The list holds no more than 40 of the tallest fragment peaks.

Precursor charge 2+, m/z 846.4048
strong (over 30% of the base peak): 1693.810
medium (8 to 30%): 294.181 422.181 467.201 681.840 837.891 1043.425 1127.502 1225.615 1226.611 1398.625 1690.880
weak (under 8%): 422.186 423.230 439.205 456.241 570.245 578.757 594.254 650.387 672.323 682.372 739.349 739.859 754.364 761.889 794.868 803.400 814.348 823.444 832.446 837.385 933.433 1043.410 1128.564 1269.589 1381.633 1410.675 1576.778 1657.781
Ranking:
1. NTNHPSYNDIIEFK	confident
Theoretical neutral mass: 1690.7951 Da
Share of listed intensity explained: 42%
Bond coverage: 8 of 13
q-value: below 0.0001
Observed mass: 1690.795 Da
Stretches of unproven order: N1-N3, S6-Y7, N8-D9, F13-K14
Labelled peaks:
  294.181 y2
  423.230 y3
  1128.564 y9
  1225.615 y10
  681.840 y11²⁺
  467.201 b4
  814.348 b7
  1043.410 b9
  578.757 b10²⁺
  1269.589 b11
  1398.625 b12
  570.245 b10-NH3²⁺
  439.205 a4
  837.891 p-NH3²⁺
  1226.611 y10 M+1

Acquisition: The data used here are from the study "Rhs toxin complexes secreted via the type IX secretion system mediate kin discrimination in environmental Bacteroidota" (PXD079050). Sample: Chryseobacterium nematophagum. Recorded for this sample: material: culture supernatant (secreted proteins); genotype: wild type; time: overnight culture; extract: TCA precipitation. Proteins were subjected to digestion with trypsin. Acquired on timsTOF HT.